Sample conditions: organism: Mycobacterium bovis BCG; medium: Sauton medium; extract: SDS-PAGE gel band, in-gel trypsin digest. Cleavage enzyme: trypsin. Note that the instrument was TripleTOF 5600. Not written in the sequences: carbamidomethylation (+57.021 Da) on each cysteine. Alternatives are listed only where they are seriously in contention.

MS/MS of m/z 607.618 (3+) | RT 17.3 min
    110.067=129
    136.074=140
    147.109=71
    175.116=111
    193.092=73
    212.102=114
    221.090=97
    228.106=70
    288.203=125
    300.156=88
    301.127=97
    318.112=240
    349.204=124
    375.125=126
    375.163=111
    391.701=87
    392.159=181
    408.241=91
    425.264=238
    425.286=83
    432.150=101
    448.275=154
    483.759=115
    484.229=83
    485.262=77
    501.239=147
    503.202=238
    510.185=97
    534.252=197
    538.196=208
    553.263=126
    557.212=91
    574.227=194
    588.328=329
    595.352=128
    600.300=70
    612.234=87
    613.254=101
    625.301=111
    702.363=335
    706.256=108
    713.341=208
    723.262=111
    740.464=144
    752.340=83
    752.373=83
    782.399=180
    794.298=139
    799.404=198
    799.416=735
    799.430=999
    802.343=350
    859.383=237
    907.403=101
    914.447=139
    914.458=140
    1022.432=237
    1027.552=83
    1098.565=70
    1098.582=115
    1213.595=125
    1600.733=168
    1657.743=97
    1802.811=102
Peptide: YGPGM(diox)GQALDPNYHLR [strong]
PTMs: dioxidation on M5; Intensity explained: 49%; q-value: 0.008; Stretches of unproven order: G6-Q7
Assigned peaks:
136.074  Y immonium
175.116  y1
212.102  internal GPG
221.090  b2
288.203  y2
300.156  internal ALD
318.112  internal PGM(diox)
375.163  b4
391.701  y6-NH3++
408.241  y3-NH3
425.264  y3
534.252  y14+++
538.196  b5
553.263  y15+++
574.227  internal PGM(diox)GQA
588.328  y4
702.363  y5
706.256  b7-NH3
723.262  b7
752.340  y13++
782.399  y6-NH3
794.298  b8
799.416  y6
907.403  b9
914.447  y7
1022.432  b10
1027.552  y8
1098.565  y9
1600.733  y14
1657.743  y15